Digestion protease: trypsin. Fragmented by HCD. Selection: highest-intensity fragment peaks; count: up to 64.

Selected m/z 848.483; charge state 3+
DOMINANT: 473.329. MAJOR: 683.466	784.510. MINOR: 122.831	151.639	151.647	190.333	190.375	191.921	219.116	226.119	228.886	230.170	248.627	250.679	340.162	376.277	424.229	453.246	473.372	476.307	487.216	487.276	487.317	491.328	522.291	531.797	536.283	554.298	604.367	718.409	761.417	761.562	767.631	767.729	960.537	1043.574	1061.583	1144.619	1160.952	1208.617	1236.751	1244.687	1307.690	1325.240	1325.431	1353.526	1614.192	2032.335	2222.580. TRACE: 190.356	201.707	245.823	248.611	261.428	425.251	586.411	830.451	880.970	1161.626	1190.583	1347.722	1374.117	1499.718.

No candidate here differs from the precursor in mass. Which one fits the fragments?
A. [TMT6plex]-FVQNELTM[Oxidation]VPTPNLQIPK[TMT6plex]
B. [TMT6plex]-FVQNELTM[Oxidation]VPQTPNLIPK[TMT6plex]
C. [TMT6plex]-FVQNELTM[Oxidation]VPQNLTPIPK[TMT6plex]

Best fit: C
Number of matched b and y ions: 11 for A, 11 for B and 13 for C.

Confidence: 0.99
Peaks accounted for:
| m/z | ion |
|---|---|
| 376.277 | y1 +K[TMT6plex] |
| 473.329 | y2 +P |
| 586.411 | y3 +I |
| 683.466 | y4 +P |
| 784.510 | y5 +T |
| 1236.751 | y9 |
| 476.307 | b2 +[TMT6plex]-FV |
| 604.367 | b3 +Q |
| 718.409 | b4 +N |
| 960.537 | b6 +EL |
| 1061.583 | b7 +T |
| 1208.617 | b8 +M[Oxidation] |
| 1307.690 | b9 +V |
| 1043.574 | b7-H2O |
| 1144.619 | b8-CH4SO |
| 226.119 | PQ internal |
| 340.162 | PQN internal |
| 453.246 | PQNL internal |
| 554.298 | PQNLT internal |
| 230.170 | tag ion |